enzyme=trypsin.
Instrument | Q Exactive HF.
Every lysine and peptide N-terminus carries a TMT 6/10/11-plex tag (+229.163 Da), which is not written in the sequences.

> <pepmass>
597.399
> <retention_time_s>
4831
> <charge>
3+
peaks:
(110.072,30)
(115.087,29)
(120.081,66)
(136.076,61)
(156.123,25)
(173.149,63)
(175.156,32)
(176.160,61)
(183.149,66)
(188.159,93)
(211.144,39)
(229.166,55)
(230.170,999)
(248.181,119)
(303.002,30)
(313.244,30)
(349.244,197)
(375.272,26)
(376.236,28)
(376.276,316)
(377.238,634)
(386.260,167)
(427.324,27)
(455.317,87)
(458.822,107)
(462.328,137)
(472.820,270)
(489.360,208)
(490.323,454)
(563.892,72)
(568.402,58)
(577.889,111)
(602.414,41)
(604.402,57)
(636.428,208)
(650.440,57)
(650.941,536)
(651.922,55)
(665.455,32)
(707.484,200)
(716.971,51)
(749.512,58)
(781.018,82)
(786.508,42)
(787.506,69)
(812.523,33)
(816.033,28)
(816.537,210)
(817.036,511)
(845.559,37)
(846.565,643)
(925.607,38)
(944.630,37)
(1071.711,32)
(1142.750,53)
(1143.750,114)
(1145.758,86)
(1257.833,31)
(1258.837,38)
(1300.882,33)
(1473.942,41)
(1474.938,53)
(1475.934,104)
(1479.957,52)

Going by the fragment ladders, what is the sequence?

The precursor at m/z 597.399 with charge 3+ has a neutral mass of 1789.175 Da.

y series, C-terminal residue first, counted from water plus a proton (19.018):
y1 376.276: +357.258 = K(+229.16)
y2 489.360: +113.084 = L/I
y3 636.428: +147.068 = F
y4 749.512: +113.084 = L/I
y5 846.565: +97.053 = P
y7 1300.882: +454.317 = possibly K(+229.16) + P (order not shown)
Step from the last y ion to MH+: 489.30 = possibly F + L/I, or L/I + M(+15.99), after taking off the terminal +229.16 (order not shown)

Series: b; read from: N-terminus; start: a proton (1.007):
b1 377.238: +376.231 = F with the terminal +229.16
b2 490.323: +113.085 = L/I
b4 944.630: +454.307 = possibly K(+229.16) + P (order not shown)

These steps get as far as FL<454.307>PLFLK, leaving the gaps open. I and L are not distinguished.

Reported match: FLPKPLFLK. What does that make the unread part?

Gap 454.307 -> PK(+229.16) (454.311)
The peptide's calculated mass is 1789.184 Da.

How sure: 99%
Explained peaks:
whole tag 230.170
y5 846.565
b1 377.238
y7++ 650.941
b2 490.323
y1 376.276
b4++ 472.820
y2 489.360
y3 636.428
y8++ 707.484
a1 349.244
a2 462.328
b6++ 577.889
internal PK 455.317
internal LP-CO 183.149
immonium F 120.081
y4 749.512
internal LPK 568.402
y6++ 602.414
internal LP 211.144
internal PKPLFL 925.607
b4 944.630
y7 1300.882
internal PKPLF 812.523
internal LPKP 665.455
internal PK-CO 427.324